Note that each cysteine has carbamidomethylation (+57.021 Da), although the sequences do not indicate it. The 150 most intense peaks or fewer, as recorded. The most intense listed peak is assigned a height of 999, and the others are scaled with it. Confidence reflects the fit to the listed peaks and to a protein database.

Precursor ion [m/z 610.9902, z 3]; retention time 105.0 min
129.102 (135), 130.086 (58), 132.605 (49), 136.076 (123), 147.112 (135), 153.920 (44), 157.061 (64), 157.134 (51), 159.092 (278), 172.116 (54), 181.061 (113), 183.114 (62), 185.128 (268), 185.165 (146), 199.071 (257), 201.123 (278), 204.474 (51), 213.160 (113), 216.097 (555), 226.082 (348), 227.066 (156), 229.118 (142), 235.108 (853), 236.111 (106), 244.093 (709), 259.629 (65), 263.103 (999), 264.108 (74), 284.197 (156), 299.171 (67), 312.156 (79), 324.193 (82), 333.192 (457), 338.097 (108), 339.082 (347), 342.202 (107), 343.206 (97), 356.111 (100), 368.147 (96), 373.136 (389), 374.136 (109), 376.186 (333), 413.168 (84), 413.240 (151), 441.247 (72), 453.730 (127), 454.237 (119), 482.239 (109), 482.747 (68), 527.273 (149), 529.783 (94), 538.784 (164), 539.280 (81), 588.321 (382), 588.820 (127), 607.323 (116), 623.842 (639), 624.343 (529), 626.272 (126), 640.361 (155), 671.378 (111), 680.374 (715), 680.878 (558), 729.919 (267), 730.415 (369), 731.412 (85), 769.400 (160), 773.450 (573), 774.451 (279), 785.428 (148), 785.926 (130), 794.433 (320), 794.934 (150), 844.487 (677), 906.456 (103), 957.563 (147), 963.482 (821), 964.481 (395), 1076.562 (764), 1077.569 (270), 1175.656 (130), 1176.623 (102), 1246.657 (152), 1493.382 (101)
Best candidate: NEEVLAVLGHELGHWK
Assignment confidence: firm
Chemical formula: C83H127N23O24; Error: +3.5 ppm; Share of listed intensity explained: 65%; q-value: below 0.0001; Precursor neutral mass: 1829.949 Da
Marked peaks: 963.48 y8, 1076.56 y9, 680.37 y12^2, 244.09 b2, 623.84 y11^2, 680.88 y12^2 13C, 216.10 a2, 624.34 y11^2 13C, 333.19 y2, 964.48 y8 13C, 373.14 b3, 588.32 y10^2, 730.42 y13^2 13C, 226.08 b2-18, 794.43 y14^2, 159.09 immonium W, 201.12 internal EV-28, 1077.57 y9 13C, 185.13 internal LA, 729.92 y13^2, 538.78 y9^2, 769.40 y6, 227.07 b2-17, 284.20 internal VLA, 640.36 y5, 1246.66 y11, 413.24 internal EVLA, 794.93 y14^2 13C, 527.27 y4, 785.43 y14-18^2, 185.17 internal VL-28, 229.12 internal EV, 129.10 y1-18, 147.11 y1, 785.93 y14-18^2 13C, 453.73 y7^2, 588.82 y10^2 13C, 213.16 internal VL, 671.38 y12-18^2, 482.24 y8^2, 374.14 b3 13C, 342.20 internal EVL, 906.46 y7, 356.11 b3-17, 529.78 y9-18^2, 324.19 internal EVL-18, 130.09 y1-17, 157.13 internal LA-28

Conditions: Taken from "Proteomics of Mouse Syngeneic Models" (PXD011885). Species: Mus musculus. Lysis in 100 mM sodium carbonate; 20,000 g pellet as membrane fraction solubilised in RIPA; FASP digestion with trypsin/LysC; nano-LC C18 EASY-Spray column on Q Exactive, label-free (LFQ). Sample details: strain: 4T1; tumor type: breast cancer; extract: membrane-enriched fraction. The protease used was trypsin. The instrument in this experiment was Q Exactive; ions were fragmented by HCD.